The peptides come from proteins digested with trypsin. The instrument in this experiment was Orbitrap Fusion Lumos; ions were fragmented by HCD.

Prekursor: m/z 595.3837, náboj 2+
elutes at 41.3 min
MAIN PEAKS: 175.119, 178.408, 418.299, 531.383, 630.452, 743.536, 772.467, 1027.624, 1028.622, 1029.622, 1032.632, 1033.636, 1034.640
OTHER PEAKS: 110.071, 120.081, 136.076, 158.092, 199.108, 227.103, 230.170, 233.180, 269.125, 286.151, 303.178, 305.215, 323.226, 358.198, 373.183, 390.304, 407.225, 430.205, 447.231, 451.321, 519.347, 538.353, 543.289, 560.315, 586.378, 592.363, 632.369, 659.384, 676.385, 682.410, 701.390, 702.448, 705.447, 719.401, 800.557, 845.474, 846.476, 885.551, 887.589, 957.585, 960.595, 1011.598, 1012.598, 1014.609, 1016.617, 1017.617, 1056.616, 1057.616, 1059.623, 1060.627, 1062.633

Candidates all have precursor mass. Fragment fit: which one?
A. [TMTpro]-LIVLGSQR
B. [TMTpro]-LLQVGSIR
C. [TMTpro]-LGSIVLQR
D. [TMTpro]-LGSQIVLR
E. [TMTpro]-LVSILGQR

Option A: [TMTpro]-LIVLGSQR. How many b and y ions does each candidate match? 12 for A, 5 for B, 5 for C, 3 for D and 6 for E.

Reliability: 99%
Assignments: 158.092 y1-NH3 | 175.119 y1 | 286.151 y2-NH3 | 303.178 y2 | 305.215 intact tag | 373.183 y3-NH3 | 390.304 a1 | 418.299 b1 | 430.205 y4-NH3 | 447.231 y4 | 531.383 b2 | 543.289 y5-NH3 | 560.315 y5 | 586.378 p-H2O^2 | 630.452 b3 | 659.384 y6 | 743.536 b4 | 772.467 y7 | 800.557 b5 | 887.589 b6